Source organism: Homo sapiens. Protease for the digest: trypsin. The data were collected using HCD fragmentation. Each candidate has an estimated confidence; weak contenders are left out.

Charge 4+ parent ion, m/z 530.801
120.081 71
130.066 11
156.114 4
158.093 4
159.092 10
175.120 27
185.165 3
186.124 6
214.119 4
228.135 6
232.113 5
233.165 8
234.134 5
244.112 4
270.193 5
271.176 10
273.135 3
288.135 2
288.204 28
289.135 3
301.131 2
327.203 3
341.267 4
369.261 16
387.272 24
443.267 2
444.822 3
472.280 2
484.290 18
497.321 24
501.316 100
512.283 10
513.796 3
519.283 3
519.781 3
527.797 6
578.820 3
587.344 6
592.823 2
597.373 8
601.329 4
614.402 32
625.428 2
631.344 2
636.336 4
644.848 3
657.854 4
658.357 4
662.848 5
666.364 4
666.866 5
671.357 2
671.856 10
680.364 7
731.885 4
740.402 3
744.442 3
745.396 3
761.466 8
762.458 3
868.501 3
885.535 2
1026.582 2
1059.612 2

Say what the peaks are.
y1	175.120
y2	288.204
y3	387.272
y4	501.316
y5	614.402
y6	761.466
b2	270.193
b3	369.261
b4	497.321
b7	868.501
b8++	527.797
b9++	601.329
b10++	644.848
b11++	680.364
y1-NH3	158.093
y2-NH3	271.176
y4-NH3	484.290
y5-NH3	597.373
y6-NH3	744.442
b8-NH3++	519.283
b10-NH3++	636.336
b11-H2O++	671.357
b11-NH3++	671.856
a3	341.267
internal NV-CO	186.124
internal NV	214.119
internal VQ	228.135
internal NW-CO	273.135
internal NW	301.131
internal LNV	327.203
F immonium	120.081
W immonium	159.092
b8-NH3++ iso1	519.781

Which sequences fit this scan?
RIVQKENWFSAFLNVLR - 0.99